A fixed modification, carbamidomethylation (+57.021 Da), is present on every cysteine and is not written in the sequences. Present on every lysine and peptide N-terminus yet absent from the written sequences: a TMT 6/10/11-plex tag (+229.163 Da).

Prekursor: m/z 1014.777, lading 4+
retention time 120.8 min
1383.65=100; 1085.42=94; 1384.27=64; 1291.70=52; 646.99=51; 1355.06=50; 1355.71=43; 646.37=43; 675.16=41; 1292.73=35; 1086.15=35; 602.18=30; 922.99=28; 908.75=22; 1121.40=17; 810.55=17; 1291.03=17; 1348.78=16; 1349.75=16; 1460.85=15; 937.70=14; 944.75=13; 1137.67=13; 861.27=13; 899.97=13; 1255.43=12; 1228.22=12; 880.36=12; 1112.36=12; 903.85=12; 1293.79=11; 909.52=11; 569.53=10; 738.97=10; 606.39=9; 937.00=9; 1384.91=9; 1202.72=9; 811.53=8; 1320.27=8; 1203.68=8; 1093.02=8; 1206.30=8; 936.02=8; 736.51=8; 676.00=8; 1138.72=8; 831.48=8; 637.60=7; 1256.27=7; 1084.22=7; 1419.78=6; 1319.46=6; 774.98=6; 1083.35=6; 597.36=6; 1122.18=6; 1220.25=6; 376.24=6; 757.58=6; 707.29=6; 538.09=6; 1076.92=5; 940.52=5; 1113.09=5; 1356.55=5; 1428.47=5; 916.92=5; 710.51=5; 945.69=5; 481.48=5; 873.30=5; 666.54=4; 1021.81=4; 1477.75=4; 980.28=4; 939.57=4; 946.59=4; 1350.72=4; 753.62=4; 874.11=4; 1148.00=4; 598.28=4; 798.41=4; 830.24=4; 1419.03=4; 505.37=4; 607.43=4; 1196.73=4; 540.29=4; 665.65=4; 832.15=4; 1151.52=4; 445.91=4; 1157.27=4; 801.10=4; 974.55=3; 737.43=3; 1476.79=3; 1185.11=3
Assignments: y1 at 376.24, y2 at 505.37, y3 at 606.39, y4 at 753.62, y5 at 810.55, y6 at 939.57, y8 at 1137.67, y8++ at 569.53, y10 at 1291.70, y10++ at 646.37, y11 at 1348.78, y11++ at 675.16, y12 at 1419.78, y13 at 1476.79, y13++ at 738.97, y18++ at 944.75, y22++ at 1121.40, b11 at 1202.72, b11++ at 602.18, b18++ at 908.75, b19++ at 937.00, b22++ at 1085.42, b26++ at 1255.43, b27++ at 1291.03, b28++ at 1319.46, b29++ at 1355.06, b30++ at 1383.65, y22-H2O++ at 1112.36, a13 at 1384.91, y3 isotope at 607.43, y5 isotope at 811.53, y8 isotope at 1138.72, b11 isotope at 1203.68, y10 isotope at 1292.73, y11 isotope at 1349.75
Peptide candidates:
* HGGPSAPGALQPLTSGSAGPAQPGSVAGAGPGPTEGFTEK	99%
Modifications: only the fixed ones
Molecular formula: C171[13C]8H281N47[15N]2O58
Monoisotopic mass: 4055.0754 Da
Explained intensity: 55%
Bond coverage: 16 of 39
Source protein: Zinc finger SWIM domain-containing protein 8 (ZSWIM8, A7E2V4)
Organism: Homo sapiens

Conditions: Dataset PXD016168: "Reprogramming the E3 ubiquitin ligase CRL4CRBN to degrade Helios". This sample is of Homo sapiens origin. Sample details: run type: fraction series; strain: Jurkat; material: cells; health: T-cell acute lymphoblastic leukemia cell line; time: 4 hours; tmt channels: vehicle (DMSO) x3, ALV1 1 µM, ALV2 1 µM; fraction: 10. Proteins were cut into peptides with trypsin. For these measurements the instrument was Orbitrap Fusion Lumos and fragmentation was done by CID. Low-resolution MS/MS; allow 0.5 m/z on fragment masses.